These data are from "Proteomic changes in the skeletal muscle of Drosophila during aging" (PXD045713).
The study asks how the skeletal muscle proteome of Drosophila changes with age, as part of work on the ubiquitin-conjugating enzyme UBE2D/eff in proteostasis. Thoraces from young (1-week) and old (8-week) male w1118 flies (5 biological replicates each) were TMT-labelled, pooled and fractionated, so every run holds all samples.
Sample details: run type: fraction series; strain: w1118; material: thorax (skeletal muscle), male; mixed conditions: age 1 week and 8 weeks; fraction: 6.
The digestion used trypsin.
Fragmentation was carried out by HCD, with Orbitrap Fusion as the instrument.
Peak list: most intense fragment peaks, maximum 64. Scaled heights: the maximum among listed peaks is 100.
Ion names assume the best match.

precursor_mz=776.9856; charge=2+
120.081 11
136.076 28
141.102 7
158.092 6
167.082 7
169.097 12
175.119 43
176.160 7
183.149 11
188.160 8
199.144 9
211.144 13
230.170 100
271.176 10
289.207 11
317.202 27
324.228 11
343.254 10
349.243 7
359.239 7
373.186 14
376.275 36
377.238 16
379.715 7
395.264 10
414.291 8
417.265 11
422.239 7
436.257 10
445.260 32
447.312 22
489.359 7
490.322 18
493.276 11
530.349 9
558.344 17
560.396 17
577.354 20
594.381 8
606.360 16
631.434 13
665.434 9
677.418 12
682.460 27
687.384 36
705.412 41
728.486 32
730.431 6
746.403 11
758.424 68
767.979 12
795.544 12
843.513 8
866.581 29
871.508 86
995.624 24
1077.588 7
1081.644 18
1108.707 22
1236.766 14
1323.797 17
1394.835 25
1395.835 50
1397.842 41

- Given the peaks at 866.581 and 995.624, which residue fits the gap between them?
  Gap: 129.043 | Match: glutamate (E) | Residue mass: 129.043

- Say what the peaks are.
  y1 at 175.119 | y3 at 359.239 | y6 at 682.460 | y7 at 795.544 | y8 at 866.581 | y9 at 995.624 | y10 at 1108.707 | y11 at 1236.766 | b1 at 317.202 | b2 at 445.260 | b3 at 558.344 | b4 at 687.384 | b5 at 758.424 | b6 at 871.508 | b8 at 1081.644 | y1-NH3 at 158.092 | y2-NH3 at 271.176 | y6-NH3 at 665.434 | a1 at 289.207 | a2 at 417.265 | a3 at 530.349 | a5 at 730.431 | a6 at 843.513 | parent-H2O^2+ at 767.979 | int. LP-CO at 183.149 | int. LP at 211.144 | int. LPI at 324.228 | int. ALPI at 395.264 | cleaved tag at 230.170

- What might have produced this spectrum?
  (tmt)-SQLEALPILALR
Confidence: 99%
Other possibilities: none

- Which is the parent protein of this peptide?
  Nucleoporin Nup188 (Nup188, A0A0B4K859), residues 461 to 472.

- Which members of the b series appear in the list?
  b1, b2, b3, b4, b5, b6 and b8.

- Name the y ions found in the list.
  y1, y3, y6, y7, y8, y9, y10 and y11.

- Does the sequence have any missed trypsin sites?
  No missed sites.